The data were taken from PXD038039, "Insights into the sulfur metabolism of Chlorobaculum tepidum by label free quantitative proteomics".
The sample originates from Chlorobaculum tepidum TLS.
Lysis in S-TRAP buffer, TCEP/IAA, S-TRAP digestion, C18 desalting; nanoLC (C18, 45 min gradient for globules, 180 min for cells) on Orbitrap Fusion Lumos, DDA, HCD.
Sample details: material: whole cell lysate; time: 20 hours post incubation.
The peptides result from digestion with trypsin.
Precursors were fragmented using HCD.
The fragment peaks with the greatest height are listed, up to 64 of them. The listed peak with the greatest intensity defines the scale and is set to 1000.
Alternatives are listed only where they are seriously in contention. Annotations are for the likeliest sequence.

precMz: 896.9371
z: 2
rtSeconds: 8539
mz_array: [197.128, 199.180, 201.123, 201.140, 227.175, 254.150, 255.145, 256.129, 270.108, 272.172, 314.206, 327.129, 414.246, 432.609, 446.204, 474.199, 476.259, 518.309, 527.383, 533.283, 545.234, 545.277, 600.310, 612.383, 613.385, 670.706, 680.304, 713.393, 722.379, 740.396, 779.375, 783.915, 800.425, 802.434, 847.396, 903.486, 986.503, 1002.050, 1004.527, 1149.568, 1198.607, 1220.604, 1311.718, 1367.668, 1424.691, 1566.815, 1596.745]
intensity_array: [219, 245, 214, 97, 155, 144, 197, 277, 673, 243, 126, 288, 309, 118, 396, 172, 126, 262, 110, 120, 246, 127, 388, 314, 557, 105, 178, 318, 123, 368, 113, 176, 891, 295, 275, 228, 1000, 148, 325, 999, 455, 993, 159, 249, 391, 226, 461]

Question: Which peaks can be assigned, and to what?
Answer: 272.172 [y2 +PR]; 414.246 [y4 +AA]; 600.310 [y6 +GE]; 713.393 [y7 +L]; 800.425 [y8 +S]; 986.503 [y9 +W]; 1149.568 [y10 +Y]; 1220.604 [y11 +A]; 1367.668 [y12 +F]; 1424.691 [y13 +G]; 1596.745 [y15 +GD]; 847.396 [y16^2 +P]; 197.128 [b2 +VP]; 254.150 [b3 +G]; 255.145 [y2-NH3]; 201.123 [internal SL]; 270.108 [internal PGD]; 327.129 [internal PGDG]; 474.199 [internal PGDGF]; 545.234 [internal PGDGFA]

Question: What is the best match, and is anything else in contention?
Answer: VPGDGFAYWSLGEAAPR (prob. 99%)